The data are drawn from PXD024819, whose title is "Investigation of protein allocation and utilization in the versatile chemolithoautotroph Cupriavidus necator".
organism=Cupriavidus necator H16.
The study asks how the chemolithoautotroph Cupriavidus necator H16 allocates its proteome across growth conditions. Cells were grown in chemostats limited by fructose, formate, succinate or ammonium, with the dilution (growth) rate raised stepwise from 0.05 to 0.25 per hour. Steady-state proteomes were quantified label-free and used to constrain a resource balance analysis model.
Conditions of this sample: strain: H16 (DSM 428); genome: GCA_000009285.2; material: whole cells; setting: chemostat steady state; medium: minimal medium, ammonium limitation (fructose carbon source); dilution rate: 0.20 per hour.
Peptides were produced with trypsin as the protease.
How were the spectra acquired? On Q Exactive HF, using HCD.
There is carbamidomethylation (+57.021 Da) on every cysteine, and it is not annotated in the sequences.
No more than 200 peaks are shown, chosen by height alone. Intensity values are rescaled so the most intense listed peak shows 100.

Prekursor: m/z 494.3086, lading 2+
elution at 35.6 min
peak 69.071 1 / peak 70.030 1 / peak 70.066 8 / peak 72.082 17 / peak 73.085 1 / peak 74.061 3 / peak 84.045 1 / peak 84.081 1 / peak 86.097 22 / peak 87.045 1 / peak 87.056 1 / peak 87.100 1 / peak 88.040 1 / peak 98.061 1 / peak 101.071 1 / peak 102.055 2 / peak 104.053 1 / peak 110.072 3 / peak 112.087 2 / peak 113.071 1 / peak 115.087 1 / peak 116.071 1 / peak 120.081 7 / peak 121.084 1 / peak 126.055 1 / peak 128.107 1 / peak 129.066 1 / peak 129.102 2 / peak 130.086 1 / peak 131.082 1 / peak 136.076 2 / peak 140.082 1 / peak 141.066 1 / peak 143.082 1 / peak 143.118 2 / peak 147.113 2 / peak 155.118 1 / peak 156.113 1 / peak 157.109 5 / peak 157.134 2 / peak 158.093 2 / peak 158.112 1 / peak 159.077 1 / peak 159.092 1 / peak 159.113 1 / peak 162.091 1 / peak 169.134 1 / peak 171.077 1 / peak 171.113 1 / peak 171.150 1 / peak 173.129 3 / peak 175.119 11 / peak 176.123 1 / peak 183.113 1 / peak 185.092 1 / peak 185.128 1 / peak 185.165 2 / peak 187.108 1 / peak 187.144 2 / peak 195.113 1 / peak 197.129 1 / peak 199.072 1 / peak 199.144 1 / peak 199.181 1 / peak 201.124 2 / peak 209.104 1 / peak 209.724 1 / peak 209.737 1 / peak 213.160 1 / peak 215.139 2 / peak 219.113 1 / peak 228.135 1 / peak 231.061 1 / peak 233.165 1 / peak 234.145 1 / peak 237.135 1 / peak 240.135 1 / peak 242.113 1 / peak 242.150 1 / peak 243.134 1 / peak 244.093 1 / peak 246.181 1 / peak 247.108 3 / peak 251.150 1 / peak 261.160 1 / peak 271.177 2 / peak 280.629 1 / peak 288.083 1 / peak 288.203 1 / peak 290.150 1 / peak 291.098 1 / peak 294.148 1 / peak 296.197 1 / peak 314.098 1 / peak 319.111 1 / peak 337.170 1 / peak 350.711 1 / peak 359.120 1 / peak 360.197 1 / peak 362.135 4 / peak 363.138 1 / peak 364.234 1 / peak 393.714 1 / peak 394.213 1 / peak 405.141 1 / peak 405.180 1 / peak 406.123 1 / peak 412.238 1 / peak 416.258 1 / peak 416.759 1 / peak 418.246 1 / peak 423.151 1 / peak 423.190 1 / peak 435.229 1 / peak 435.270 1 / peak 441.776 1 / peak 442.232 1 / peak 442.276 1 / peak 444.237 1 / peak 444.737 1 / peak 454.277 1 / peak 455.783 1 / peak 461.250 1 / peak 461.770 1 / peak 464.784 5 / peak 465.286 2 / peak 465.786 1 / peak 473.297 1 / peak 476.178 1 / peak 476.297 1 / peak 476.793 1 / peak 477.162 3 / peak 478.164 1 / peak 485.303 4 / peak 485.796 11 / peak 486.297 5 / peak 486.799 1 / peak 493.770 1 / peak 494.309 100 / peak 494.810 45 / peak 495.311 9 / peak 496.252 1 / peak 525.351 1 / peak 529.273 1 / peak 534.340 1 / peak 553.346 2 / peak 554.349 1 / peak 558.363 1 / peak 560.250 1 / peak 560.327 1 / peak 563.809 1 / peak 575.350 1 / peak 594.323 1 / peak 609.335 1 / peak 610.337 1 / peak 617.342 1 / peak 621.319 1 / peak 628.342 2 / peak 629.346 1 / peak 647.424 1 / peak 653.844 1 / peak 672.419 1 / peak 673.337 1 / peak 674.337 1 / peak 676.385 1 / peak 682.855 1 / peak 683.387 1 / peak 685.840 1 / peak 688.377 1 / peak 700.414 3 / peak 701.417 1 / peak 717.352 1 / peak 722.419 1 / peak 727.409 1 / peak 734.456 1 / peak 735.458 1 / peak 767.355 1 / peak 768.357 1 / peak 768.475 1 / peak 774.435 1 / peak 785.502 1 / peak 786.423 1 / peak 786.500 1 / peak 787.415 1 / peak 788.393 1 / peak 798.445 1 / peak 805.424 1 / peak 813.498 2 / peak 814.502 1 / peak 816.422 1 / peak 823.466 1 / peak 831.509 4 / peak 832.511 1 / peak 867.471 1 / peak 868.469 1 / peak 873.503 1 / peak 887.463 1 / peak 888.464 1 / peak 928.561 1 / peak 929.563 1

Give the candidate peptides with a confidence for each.
RPSLVFLR
Confidence: 0.99
Close rivals: -

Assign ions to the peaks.
p²⁺ (494.309), p²⁺+i (494.810), L/I immonium (86.097), V immonium (72.082), p-NH3²⁺ (485.796), y1 (175.119), p²⁺+2i (495.311), P immonium (70.066), F immonium (120.081), y1-H2O (157.109), p-NH3²⁺+i (486.297), p-H2O²⁺ (485.303), y7 (831.509), int(SL-CO) (173.129), b6 (700.414), R-NH3 immonium (112.087), int(SL) (201.124), y1-NH3 (158.093), int(LV-CO) (185.165), b5 (553.346), b7 (813.498), y2-NH3 (271.177), a7 (785.502), y7+i (832.511), L/I immonium+i (87.100), y7²⁺ (416.258), int(SL-H2O) (183.113), b7+i (814.502), p-NH3²⁺+2i (486.799), y6 (734.456), b6+i (701.417), F immonium+i (121.084), y3-NH3 (418.246), y7²⁺+i (416.759), int(LV) (213.160), a7+i (786.500), V immonium+i (73.085), y1+i (176.123), int(FL-CO) (233.165), b4 (454.277), b5+i (554.349), y2 (288.203), b6²⁺ (350.711), a6 (672.419), y4 (534.340), int(FL) (261.160), a5 (525.351), b2-NH3 (237.135), b6-NH3 (683.387), y5 (647.424), y1-H2O+i (158.112), y6+i (735.458), y3 (435.270), int(PS) (185.092)

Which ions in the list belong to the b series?
b4, b5, b6 and b7.